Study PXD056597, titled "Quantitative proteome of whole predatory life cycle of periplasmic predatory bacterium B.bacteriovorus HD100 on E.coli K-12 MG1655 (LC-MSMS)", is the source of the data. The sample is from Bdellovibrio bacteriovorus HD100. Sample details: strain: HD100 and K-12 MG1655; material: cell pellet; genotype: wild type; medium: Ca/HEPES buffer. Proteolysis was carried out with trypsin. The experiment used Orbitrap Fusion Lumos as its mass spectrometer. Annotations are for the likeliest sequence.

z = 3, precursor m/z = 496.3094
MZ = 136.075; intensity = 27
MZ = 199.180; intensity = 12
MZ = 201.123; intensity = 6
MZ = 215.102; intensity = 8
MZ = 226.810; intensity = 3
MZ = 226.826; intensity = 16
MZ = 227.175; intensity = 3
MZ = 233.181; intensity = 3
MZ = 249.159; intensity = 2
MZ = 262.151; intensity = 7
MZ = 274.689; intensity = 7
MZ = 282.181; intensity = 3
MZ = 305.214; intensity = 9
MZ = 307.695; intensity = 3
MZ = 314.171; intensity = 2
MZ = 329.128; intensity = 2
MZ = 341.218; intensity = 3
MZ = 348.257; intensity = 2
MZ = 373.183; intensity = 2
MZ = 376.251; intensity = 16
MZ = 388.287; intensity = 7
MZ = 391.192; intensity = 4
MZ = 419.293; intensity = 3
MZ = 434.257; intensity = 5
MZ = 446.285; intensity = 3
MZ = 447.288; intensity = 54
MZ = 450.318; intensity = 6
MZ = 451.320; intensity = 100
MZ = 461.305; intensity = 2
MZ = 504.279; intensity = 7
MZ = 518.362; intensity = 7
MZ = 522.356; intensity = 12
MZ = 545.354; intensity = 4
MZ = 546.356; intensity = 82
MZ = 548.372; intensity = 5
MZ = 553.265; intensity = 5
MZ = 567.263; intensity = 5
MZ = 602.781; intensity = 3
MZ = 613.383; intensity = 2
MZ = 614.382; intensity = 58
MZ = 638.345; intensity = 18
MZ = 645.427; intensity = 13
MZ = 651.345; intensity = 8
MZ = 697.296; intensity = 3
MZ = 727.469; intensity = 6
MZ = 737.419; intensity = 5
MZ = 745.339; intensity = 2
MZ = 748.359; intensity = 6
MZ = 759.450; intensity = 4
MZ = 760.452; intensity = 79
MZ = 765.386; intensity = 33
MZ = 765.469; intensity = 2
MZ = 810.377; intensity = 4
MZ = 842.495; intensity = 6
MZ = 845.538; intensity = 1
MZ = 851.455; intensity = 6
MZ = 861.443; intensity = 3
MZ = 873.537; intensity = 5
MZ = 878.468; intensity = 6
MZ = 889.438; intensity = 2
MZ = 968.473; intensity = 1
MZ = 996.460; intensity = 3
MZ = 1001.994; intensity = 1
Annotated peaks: {"451.320": "y1 +K[+304.2071]", "614.382": "y2 +Y", "307.695": "y2++", "727.469": "y3 +L", "842.495": "y4 +D", "376.251": "b1 +[+304.2071]-A", "447.288": "b2 +A", "546.356": "b3 +V", "645.427": "b4 +V", "760.452": "b5 +D", "873.537": "b6 +L", "348.257": "a1", "419.293": "a2", "518.362": "a3", "845.538": "a6", "215.102": "internal VD", "314.171": "internal VVD", "136.075": "immonium Y", "305.214": "whole tag"}
Putative IDs:
1. [+304.2071]-AAVVDLYK[+304.2071], near certain, 99%
Elemental formula: C57[13C]14H117N11[15N]4O18
Monoisotopic mass: 1485.9052 Da
Matched intensity: 66%
Source protein: Putative soluble lytic transglycosylase (mltE, Q6MNV6)
Position in protein: 32-39